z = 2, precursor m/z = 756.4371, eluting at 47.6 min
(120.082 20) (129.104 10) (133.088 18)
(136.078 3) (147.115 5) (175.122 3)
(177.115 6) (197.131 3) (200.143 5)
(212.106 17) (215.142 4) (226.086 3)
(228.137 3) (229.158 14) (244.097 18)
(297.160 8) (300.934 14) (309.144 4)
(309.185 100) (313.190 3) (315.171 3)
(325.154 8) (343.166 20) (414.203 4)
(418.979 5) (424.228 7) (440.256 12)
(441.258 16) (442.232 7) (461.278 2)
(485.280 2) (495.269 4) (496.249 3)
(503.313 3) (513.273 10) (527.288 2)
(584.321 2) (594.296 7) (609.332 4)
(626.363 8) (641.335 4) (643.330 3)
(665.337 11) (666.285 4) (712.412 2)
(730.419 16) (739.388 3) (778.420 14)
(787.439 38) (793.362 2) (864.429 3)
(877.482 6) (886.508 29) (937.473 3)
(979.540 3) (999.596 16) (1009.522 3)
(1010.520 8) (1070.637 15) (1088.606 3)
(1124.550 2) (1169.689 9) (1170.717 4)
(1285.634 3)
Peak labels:
y1 +K 147.115
y5 461.278
y8 +PAT 730.419
y9 +G 787.439
y10 +V 886.508
y11 +I 999.596
y12 +A 1070.637
y13 +V 1169.689
b2 +EN 244.097
b3 +V 343.166
b4 +V 442.232
b5 +A 513.273
b6 +I 626.363
y1-H2O 129.104
y2-NH3 229.158
y8-H2O 712.412
b2-H2O 226.086
b3-H2O 325.154
b4-H2O 424.228
b5-H2O 495.269
b5-NH3 496.249
b6-NH3 609.332
a3 315.171
a5 485.280
int GAV 228.137
int NVV 313.190
int PATSG 414.203
Best hit: ENVVAIVGPATSGAVK (confidence 0.99)
Modified residues: none
Bonds covered: 9 of 15
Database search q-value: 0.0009
Residues whose order the peaks leave open: E1-N2, P9-T11, S12-V15

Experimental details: The sample: material: bacterial cells; medium: meat simulation medium; time: exponential growth phase. Digestion enzyme: trypsin. Fragmentation was carried out by HCD, with Q Exactive HF-X as the instrument.